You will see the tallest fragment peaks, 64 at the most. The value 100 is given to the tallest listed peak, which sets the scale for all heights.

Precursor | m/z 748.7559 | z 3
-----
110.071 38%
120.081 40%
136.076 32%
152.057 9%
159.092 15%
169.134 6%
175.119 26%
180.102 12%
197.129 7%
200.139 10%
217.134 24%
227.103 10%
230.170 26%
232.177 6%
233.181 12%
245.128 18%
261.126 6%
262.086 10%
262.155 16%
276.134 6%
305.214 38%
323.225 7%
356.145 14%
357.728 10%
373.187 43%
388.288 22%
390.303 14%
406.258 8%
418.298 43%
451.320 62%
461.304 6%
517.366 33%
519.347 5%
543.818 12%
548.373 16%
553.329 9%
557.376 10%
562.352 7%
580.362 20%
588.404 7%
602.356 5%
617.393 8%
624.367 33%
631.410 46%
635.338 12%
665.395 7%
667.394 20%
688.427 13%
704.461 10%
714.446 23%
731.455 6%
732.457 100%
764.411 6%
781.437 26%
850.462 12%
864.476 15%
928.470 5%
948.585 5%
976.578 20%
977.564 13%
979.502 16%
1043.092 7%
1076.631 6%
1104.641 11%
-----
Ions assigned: imm. F = 120.081, internal PF-CO = 217.134, internal PF = 245.128, internal LM[Oxidation] = 261.126, internal M[Oxidation]N = 262.086, internal FQ = 276.134, whole tag = 305.214, internal PFQ = 373.187, a1 = 390.303, b1 = 418.298, y1 = 451.320, b2 = 517.366, y2-H2O = 562.352, y2 = 580.362, b3 = 631.410, y3 = 667.394, a4 = 704.461, b4-H2O = 714.446, b4 = 732.457, y4-NH3 = 764.411, y4 = 781.437, y5-CH4SO = 864.476, y5 = 928.470, a6 = 948.585, b6 = 976.578, y6-CH4SO = 977.564, y7-CH4SO = 1076.631, b7 = 1104.641
Best hit: [TMTpro]-IVNTPFQVLM[Oxidation]NSEK[TMTpro], 99%
Formula: C88[13C]14H168N20[15N]4O29S; Calculated monoisotopic mass: 2243.2481 Da; Share of listed intensity explained: 59%; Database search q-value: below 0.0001; Observed mass: 2243.246 Da

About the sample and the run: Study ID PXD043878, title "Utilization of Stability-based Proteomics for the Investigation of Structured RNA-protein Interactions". This one is from Homo sapiens. Experimental condition: strain: LNCaP; material: nuclear lysate. Proteolytic enzyme: trypsin. Data were collected with HCD fragmentation on Orbitrap Exploris 480.